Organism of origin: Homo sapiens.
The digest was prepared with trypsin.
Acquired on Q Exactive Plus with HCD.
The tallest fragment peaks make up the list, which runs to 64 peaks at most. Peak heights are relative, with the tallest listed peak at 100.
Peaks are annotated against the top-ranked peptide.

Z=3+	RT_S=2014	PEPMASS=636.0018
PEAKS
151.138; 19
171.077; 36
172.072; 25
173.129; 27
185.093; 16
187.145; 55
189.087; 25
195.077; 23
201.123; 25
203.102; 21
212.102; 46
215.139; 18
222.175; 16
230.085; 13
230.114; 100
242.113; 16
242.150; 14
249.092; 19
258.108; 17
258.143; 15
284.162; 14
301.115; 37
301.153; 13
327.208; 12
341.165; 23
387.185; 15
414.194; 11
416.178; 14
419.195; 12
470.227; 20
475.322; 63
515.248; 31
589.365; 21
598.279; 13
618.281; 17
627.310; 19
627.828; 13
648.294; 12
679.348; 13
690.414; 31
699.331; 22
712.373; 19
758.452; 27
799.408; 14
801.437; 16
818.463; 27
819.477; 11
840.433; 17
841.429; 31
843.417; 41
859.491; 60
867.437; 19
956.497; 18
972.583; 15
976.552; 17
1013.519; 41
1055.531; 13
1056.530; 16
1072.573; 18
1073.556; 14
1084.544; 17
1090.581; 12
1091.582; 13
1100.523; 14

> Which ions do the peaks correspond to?
y1 151.138, b2-18 212.102, b2 230.114, b3 301.153, b4 416.178, y4 475.322, b5 515.248, y5 589.365, b6-18 598.279, y6 690.414, b7-18 699.331, y7-17 801.437, y7 818.463, y9 976.552, y10-18 1072.573, y10-17 1073.556, y10 1090.581, y10 iso1 1091.582

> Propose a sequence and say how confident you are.
TQADVTTVNGTQTNPNIK(+4)
Assignment confidence: confident

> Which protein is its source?
Cytoskeleton-associated protein 2-like (CKAP2L, Q8IYA6), residues 439 to 456.

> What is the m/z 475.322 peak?
The signal at m/z 475.322 is annotated y4: the last 4 residues (PNIK), charge 1+.

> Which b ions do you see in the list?
b2, b3, b4 and b5.